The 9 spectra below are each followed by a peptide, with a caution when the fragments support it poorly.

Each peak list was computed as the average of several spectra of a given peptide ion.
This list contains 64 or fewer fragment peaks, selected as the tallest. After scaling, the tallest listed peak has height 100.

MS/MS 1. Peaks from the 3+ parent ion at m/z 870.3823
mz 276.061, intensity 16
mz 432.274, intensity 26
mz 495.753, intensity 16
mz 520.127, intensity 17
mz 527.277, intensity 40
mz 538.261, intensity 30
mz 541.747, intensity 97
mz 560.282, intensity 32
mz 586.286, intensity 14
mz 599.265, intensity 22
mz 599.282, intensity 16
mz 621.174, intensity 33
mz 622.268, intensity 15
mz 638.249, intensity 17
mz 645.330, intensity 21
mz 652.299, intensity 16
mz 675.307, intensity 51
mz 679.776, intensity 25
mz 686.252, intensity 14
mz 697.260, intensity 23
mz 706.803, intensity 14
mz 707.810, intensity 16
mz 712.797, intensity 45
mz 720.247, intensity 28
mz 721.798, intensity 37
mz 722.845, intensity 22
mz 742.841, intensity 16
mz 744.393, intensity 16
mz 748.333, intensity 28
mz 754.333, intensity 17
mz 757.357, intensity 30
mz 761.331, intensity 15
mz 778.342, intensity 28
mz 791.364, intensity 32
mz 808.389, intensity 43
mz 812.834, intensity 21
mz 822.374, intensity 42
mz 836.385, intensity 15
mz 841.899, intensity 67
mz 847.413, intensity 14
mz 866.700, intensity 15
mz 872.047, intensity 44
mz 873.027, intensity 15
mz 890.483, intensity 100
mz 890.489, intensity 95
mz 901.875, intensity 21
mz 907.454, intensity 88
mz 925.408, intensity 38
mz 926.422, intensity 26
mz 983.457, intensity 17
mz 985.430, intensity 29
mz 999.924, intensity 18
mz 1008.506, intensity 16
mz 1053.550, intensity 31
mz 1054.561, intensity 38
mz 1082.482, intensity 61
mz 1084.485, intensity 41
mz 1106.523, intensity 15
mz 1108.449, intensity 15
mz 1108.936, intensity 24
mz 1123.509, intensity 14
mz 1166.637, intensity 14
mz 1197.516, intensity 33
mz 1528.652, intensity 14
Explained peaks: 560.282 [y5] | 675.307 [y6 +D] | 822.374 [y7 +F] | 985.430 [y8 +Y] | 1082.482 [y9 +P] | 541.747 [y9^2] | 1197.516 [y10 +D] | 599.265 [y10^2] | 538.261 [b4] | 652.299 [b5 +N] | 808.389 [b7 +GV] | 907.454 [b8 +V] | 1008.506 [b9 +T] | 791.364 [b7-NH3] | 520.127 [internal DEC[+57.0215]D]
Proposed sequence: YFVQNGVVTDEC[+57.0215]DPYFDPVGC[+57.0215]K [high, 99%]

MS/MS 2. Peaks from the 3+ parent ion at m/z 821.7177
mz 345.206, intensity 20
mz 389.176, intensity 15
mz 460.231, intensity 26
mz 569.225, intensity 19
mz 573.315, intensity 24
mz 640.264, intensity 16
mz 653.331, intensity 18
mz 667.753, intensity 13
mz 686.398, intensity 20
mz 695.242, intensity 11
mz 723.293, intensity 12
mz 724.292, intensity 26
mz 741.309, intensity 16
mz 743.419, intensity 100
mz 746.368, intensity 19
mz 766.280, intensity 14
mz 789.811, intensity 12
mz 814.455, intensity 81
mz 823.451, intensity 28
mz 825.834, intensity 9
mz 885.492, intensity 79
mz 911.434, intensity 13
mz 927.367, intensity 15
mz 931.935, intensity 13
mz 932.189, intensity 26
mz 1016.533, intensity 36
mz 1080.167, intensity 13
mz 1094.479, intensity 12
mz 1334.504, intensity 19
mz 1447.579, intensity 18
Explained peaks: 345.206 [y3 +PTK] | 460.231 [y4 +D] | 573.315 [y5 +I] | 686.398 [y6 +I] | 743.419 [y7 +G] | 814.455 [y8 +A] | 885.492 [y9 +A] | 1016.533 [y10 +M] | 569.225 [b5] | 640.264 [b6 +A] | 741.309 [b7 +T] | 927.367 [b9 +GE] | 1334.504 [b12 +YED] | 1447.579 [b13 +L] | 723.293 [b7-H2O] | 724.292 [b7-NH3]
Proposed sequence: YGYNAATGEYEDLMAAGIIDPTK [high, 99%]

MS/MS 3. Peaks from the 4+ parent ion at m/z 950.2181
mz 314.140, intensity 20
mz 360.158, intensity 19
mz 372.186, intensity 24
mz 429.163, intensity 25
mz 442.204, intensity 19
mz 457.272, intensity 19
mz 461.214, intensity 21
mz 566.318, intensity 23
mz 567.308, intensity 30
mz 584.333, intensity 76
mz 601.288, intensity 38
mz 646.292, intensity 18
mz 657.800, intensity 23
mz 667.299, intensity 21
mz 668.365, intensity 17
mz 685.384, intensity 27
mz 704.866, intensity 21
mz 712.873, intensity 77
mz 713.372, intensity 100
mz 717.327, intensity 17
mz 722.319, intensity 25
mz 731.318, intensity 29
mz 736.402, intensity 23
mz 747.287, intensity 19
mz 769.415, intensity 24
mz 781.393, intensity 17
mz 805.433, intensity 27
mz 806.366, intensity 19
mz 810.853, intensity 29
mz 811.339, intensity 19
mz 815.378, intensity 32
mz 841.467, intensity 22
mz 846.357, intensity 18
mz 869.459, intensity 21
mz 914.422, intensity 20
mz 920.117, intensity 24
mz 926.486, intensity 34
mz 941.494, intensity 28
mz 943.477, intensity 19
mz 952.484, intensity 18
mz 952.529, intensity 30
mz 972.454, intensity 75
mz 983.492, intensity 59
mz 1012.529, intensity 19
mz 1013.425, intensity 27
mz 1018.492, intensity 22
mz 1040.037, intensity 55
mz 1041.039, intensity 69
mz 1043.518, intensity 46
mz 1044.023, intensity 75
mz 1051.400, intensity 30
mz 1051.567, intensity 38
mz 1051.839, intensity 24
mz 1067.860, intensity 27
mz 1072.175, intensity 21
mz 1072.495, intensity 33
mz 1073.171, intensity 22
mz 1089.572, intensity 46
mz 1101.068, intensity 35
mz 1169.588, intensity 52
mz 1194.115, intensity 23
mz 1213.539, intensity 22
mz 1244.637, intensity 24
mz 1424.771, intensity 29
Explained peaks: 601.288 [y5] | 941.494 [y8 +NLL] | 712.873 [y12^2] | 769.415 [y13^2 +L] | 983.492 [y17^2] | 1040.037 [y18^2 +I] | 1089.572 [y19^2 +V] | 1169.588 [y20^2 +C[+57.0215]] | 1072.175 [y28^3] | 372.186 [b4] | 584.333 [b6 +IV] | 685.384 [b7 +T] | 972.454 [b10 +GDD] | 566.318 [b6-H2O] | 567.308 [b6-NH3] | 1213.539 [b12-H2O] | 314.140 [internal NQA] | 429.163 [internal DNQA] | 442.204 [internal ALPC[+57.0215]] | 713.372 [y12^2+i] | 1072.495 [y28^3+i]
Proposed sequence: TVGNIVTGDDMQTQC[+57.0215]VIDNQALPC[+57.0215]LLNLLTTN[+0.9840]HK [medium, 70%]; TVGNIVTGDDMQTQC[+57.0215]VIDNQALPC[+57.0215]LLN[+0.9840]LLTTNHK [very low, 20%]
Localization is not certain.

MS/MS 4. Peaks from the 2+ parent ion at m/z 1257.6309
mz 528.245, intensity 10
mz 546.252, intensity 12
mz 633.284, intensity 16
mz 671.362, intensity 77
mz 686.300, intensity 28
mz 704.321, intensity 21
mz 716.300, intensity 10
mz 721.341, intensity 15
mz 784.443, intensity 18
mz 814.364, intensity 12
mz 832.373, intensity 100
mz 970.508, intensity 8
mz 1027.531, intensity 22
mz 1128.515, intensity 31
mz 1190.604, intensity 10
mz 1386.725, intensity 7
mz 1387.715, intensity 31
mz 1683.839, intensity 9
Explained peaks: 671.362 [y6] | 784.443 [y7 +L] | 970.508 [y9 +GE] | 1027.531 [y10 +G] | 1190.604 [y11 +Y] | 1386.725 [y13 +PV] | 546.252 [b5] | 633.284 [b6 +S] | 704.321 [b7 +A] | 832.373 [b8 +Q] | 1128.515 [b11 +PAQ] | 528.245 [b5-H2O] | 686.300 [b7-H2O] | 814.364 [b8-H2O]
Proposed sequence: VDVTMSAQPAQPVYGGELPEGLQK [fairly high, 90%]

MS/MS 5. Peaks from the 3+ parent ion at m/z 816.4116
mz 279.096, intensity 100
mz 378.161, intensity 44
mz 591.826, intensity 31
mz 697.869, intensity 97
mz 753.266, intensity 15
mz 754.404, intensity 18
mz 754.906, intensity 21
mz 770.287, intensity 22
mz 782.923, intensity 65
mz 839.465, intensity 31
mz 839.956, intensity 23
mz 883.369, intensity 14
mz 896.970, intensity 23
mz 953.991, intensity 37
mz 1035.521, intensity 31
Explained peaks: 591.826 [y12^2] | 697.869 [y14^2 +PD] | 754.404 [y15^2 +L] | 782.923 [y16^2 +G] | 839.465 [y17^2 +L] | 896.970 [y18^2 +D] | 953.991 [y19^2 +N] | 1035.521 [y20^2 +Y] | 279.096 [b2 +YD] | 378.161 [b3 +V] | 770.287 [b6 +YND] | 883.369 [b7 +L] | 753.266 [b6-NH3] | 754.906 [y15^2+i] | 839.956 [y17^2+i]
Proposed sequence: YDVYNDLGLPDSGNPRPVLGGTK [fairly high, 90%]

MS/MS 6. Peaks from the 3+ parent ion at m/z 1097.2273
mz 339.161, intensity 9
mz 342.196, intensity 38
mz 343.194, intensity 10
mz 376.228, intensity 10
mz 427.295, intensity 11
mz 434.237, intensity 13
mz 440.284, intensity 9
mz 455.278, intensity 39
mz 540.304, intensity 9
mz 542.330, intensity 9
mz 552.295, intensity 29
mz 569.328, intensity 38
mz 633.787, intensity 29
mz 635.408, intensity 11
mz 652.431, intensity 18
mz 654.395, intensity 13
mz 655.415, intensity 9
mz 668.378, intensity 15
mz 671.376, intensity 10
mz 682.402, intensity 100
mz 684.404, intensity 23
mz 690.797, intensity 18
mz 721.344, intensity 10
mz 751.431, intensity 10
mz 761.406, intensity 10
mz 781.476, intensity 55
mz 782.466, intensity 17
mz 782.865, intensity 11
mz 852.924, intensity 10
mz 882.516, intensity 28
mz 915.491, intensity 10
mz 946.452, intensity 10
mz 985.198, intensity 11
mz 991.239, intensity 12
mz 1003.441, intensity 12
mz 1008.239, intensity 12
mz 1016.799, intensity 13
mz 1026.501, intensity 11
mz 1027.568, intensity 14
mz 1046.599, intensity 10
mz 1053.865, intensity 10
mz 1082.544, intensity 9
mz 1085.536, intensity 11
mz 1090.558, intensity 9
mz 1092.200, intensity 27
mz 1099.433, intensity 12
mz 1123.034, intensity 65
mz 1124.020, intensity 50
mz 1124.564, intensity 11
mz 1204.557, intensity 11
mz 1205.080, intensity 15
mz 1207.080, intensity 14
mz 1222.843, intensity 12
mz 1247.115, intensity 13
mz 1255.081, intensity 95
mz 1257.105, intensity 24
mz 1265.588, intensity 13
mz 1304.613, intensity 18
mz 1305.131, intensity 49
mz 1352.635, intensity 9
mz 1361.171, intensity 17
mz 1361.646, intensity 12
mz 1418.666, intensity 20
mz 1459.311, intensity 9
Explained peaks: 1265.588 [y10] | 690.797 [y11^2 +N[+0.9840]] | 782.865 [y13^2 +LA] | 1123.034 [y20^2] | 1204.557 [y21^2 +Y] | 1255.081 [y22^2 +T] | 1304.613 [y23^2 +V] | 1361.171 [y24^2 +L] | 1026.501 [y27^3 +EIN] | 342.196 [b3 +VLE] | 455.278 [b4 +I] | 569.328 [b5 +N] | 682.402 [b6 +L] | 781.476 [b7 +V] | 882.516 [b8 +T] | 1352.635 [y24-NH3^2] | 552.295 [b5-NH3] | 1027.568 [b9-H2O] | 440.284 [internal INLV] | 343.194 [b3+i] | 782.466 [b7+i] | 1305.131 [y23^2+i]
Proposed sequence: VLEINLVTYPNVADAILAN[+0.9840]GMFSHYDRPR [fairly high, 90%]

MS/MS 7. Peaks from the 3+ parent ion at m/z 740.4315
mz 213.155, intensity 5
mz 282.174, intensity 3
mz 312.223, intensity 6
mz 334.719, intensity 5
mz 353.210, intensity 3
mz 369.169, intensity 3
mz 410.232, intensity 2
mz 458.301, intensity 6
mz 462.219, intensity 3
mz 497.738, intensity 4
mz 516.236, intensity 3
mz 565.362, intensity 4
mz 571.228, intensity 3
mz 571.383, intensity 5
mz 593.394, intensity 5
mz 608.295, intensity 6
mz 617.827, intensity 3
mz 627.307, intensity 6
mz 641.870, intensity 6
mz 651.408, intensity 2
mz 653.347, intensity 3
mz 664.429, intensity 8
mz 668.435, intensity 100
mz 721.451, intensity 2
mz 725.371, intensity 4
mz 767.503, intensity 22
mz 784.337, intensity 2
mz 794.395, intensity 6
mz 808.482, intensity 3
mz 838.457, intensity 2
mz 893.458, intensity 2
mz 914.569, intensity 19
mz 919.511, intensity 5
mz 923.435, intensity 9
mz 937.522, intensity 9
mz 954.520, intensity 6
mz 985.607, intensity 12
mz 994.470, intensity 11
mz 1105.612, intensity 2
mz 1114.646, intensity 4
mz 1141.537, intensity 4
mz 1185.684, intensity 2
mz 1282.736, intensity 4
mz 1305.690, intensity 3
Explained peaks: 458.301 [y4] | 571.383 [y5 +I] | 668.435 [y6 +P] | 334.719 [y6^2] | 767.503 [y7 +V] | 914.569 [y8 +F] | 985.607 [y9 +A] | 1114.646 [y10 +E] | 1185.684 [y11 +A] | 1282.736 [y12 +P] | 641.870 [y12^2] | 954.520 [y19^2] | 213.155 [b2 +VL] | 312.223 [b3 +V] | 593.394 [b6 +PIA] | 664.429 [b7 +A] | 721.451 [b8 +G] | 808.482 [b9 +S] | 937.522 [b10 +E] | 1105.612 [b12 +PA] | 1305.690 [b14 +EA] | 651.408 [y6-NH3] | 919.511 [b10-H2O] | 282.174 [internal PIA] | 353.210 [internal PIAA] | 369.169 [internal PAEA] | 410.232 [internal PIAAG] | 516.236 [internal PAEAF]
Proposed sequence: VLVPIAAGSEPAEAFVPIAVLR [high, 99%]

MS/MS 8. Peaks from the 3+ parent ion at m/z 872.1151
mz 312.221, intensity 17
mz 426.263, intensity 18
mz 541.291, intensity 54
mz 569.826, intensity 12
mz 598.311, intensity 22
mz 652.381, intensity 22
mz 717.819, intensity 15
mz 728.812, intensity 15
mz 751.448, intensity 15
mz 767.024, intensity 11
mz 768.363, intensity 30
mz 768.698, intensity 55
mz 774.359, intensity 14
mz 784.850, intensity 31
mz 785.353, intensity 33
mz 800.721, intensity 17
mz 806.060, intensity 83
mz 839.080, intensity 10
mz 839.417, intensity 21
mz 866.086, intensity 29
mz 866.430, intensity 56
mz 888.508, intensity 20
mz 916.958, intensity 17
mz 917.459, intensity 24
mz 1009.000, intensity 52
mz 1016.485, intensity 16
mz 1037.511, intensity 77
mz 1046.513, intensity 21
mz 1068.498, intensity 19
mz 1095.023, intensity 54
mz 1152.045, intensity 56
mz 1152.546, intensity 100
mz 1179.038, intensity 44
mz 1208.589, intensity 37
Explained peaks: 652.381 [y6] | 751.448 [y7 +V] | 888.508 [y8 +H] | 569.826 [y10^2 +HI] | 916.958 [y16^2] | 1009.000 [y18^2 +PS] | 1037.511 [y19^2 +G] | 1095.023 [y20^2 +D] | 1152.045 [y21^2 +N] | 768.363 [y21^3] | 1208.589 [y22^2 +I] | 806.060 [y22^3] | 839.080 [y23^3 +V] | 312.221 [b3 +VVI] | 426.263 [b4 +N] | 541.291 [b5 +D] | 598.311 [b6 +G] | 839.417 [b9 +PSG] | 866.430 [precursor-NH3^3] | 768.698 [y21^3+i] | 917.459 [y16^2+i] | 1152.546 [y21^2+i]
Proposed sequence: VVINDGPSGC[+57.0215]QSVYHIHVHLLGGR [fairly high, 90%]
Protein: 14 kDa zinc-binding protein (ZBP14, P42856)
Position in protein: 98-121

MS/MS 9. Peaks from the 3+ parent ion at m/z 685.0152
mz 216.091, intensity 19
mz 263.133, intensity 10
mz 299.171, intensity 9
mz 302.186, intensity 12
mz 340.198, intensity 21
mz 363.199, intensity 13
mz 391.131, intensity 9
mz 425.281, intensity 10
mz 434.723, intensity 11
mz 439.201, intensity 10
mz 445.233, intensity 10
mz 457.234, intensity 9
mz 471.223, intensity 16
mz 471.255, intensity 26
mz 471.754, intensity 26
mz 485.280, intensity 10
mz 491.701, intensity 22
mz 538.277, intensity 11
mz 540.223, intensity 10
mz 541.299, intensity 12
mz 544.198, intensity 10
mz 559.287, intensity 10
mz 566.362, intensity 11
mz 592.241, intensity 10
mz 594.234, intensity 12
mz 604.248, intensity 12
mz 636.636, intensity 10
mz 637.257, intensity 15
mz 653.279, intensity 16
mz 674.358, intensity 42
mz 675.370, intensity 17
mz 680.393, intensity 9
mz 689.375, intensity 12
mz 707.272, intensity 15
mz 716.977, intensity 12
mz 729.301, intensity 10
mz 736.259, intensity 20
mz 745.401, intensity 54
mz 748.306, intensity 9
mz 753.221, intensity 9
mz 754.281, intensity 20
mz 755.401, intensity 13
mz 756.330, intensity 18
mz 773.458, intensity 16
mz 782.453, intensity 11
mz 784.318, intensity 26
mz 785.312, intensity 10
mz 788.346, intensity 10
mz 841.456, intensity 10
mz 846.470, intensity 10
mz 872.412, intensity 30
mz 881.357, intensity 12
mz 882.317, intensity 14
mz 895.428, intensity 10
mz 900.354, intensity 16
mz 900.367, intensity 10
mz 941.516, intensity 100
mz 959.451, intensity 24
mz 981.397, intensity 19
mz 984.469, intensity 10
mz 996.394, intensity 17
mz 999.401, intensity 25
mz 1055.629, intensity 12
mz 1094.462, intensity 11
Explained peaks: 674.358 [y6] | 745.401 [y7 +A] | 941.516 [y9 +PV] | 471.255 [y9^2] | 637.257 [b5] | 784.318 [b6 +F] | 999.401 [b8 +NT] | 895.428 [y16-NH3^2] | 981.397 [b8-H2O] | 1094.462 [b9-H2O] | 756.330 [a6] | 471.754 [y9^2+i] | 675.370 [y6+i] | 785.312 [b6+i]
Proposed sequence: VFTEC[+57.0215]FNTLPVAALIDDK [fairly high, 90%]

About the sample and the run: Sample species: Zea mays. Ions fragmented via CID.